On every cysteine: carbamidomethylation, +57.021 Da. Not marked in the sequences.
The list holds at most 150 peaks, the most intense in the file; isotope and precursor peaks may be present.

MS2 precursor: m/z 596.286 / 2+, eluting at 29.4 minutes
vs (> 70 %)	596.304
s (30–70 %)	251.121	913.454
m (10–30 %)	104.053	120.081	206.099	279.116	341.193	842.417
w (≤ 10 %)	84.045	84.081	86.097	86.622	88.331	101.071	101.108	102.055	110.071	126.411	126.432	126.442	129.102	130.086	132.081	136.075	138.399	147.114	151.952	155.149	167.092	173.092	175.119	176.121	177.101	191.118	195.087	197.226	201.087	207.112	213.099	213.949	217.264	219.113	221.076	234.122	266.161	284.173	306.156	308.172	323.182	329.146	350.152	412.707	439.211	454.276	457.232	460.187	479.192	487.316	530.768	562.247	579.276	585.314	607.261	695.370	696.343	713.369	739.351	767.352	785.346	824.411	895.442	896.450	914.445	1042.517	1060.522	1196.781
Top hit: MFAEQMIGHK
Certainty: 99%
Could also be: none found
Monoisotopic mass: 1190.5576 Da
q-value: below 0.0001
Source protein: Succinate--CoA ligase [ADP-forming] subunit beta, mitochondrial (SMACR_00014, A0A8S8ZFW9)
Protein's organism: Sordaria macrospora
Precursor neutral mass: 1190.557 Da
Order taken from the database: none
Assigned peaks:
immonium E-H2O	84.045
immonium K-NH3	84.081
immonium L/I	86.097
immonium Q	101.071
immonium K	101.108
immonium E	102.055
immonium M	104.053
immonium H	110.071
immonium F	120.081
y1-H2O	129.102
y1-NH3	130.086
y1	147.114
int(GH-CO)	167.092
int(AE-CO)	173.092
int(FA-CO)	191.118
int(GH)	195.087
int(AE)	201.087
int(FA)	219.113
a2	251.121
y2-H2O	266.161
b2	279.116
y2	284.173
int(IGH)	308.172
y3-H2O	323.182
int(AEQ)	329.146
y3	341.193
b3	350.152
y7-H2O++	412.707
int(MIGH)	439.211
y4	454.276
y8++	457.232
int(AEQM)	460.187
b4	479.192
y9++	530.768
y5	585.314
b5	607.261
y6-NH3	696.343
y6	713.369
y7-H2O	824.411
y7	842.417
y8-H2O	895.442
y8-H2O isotope	896.450
y8	913.454
y9-H2O	1042.517
y9	1060.522

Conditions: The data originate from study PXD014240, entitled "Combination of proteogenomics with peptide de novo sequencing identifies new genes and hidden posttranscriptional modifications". This sample is of Sordaria macrospora origin. Experimental condition: strain: R19027 (wild type); genotype: wild type; genome: PRJNA391581; material: mycelium; time: 7 days; medium: BMM liquid medium; method: trypsin digestion, pH 8. Proteolytic enzyme: trypsin.